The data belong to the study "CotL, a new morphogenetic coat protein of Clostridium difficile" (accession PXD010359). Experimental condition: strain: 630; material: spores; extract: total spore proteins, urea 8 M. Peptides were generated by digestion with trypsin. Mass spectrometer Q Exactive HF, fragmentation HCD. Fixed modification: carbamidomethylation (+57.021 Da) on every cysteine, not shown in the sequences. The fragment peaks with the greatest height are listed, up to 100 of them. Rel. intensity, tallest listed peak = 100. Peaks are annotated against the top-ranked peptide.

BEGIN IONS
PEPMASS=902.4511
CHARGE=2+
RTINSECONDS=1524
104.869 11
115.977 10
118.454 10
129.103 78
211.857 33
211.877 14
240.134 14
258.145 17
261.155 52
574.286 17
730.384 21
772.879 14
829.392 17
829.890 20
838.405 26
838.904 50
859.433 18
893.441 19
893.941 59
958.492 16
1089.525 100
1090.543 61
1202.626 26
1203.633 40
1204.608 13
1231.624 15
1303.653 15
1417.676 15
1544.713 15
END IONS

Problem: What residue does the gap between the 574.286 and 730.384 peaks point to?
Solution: The residue matching the gap of 156.098 is arginine (R), residue mass 156.101.

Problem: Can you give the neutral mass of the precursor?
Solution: Mass (neutral) 1802.888 Da, computed as (m/z − 1.00728) × 2.

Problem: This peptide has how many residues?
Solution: Residues: 15.

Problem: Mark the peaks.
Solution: y1-H2O at 129.103; b2-H2O at 240.134; b2 at 258.145; y2 at 261.155; y5 at 574.286; y6 at 730.384; b14²⁺ at 829.392; y14-NH3²⁺ at 829.890; y14²⁺ at 838.405; y14²⁺ M+1 at 838.904; y7 at 859.433; parent-H2O²⁺ at 893.441; parent-NH3²⁺ at 893.941; y8 at 958.492; y9 at 1089.525; y10 at 1202.626; y11 at 1303.653

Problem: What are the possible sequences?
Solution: KEENTIMVERPTDNK (0.99)

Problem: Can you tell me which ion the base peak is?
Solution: The peak at m/z 1089.525 is assigned to y9, which represents the last 9 residues (MVERPTDNK), charge 1+.

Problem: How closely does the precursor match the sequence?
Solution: The error is +2.4 ppm, given a calculated m/z of 902.4489.

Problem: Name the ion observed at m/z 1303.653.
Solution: At m/z 1303.653 the ion is y11, which denotes the last 11 residues (TIMVERPTDNK), charge 1+.